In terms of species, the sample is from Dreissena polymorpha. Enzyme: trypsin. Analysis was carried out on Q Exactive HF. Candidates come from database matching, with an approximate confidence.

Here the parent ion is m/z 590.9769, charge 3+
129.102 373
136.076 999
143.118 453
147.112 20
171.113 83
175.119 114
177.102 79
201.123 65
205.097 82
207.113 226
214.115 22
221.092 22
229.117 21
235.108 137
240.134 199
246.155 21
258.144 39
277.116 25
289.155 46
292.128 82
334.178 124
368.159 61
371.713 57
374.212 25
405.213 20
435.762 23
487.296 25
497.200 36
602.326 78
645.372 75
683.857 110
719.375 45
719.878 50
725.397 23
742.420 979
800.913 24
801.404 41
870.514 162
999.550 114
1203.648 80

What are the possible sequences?
  GIYAYGFEKPSAIQAR 99%

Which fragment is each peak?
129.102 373 unknown
136.076 999 imm Y
143.118 453 a2
147.112 20 unknown
171.113 83 b2
175.119 114 y1
177.102 79 internal GF-CO
201.123 65 unknown
205.097 82 internal GF
207.113 226 internal YA-CO
214.115 22 unknown
221.092 22 internal YG
229.117 21 unknown
235.108 137 internal YA
240.134 199 internal EK-H2O
246.155 21 y2
258.144 39 internal EK
277.116 25 internal FE
289.155 46 unknown
292.128 82 internal AYG
334.178 124 b3
368.159 61 internal YGF
371.713 57 y7++
374.212 25 y3
405.213 20 b4
435.762 23 y8++
487.296 25 y4
497.200 36 internal YGFE
602.326 78 y11++
645.372 75 y6
683.857 110 y12++
719.375 45 y13++
719.878 50 y13++ 13C
725.397 23 y7-NH3
742.420 979 y7
800.913 24 y14++
801.404 41 unknown
870.514 162 y8
999.550 114 y9
1203.648 80 y11

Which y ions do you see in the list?
y1, y2, y3, y4, y6, y7, y8, y9, y11, y12, y13 and y14.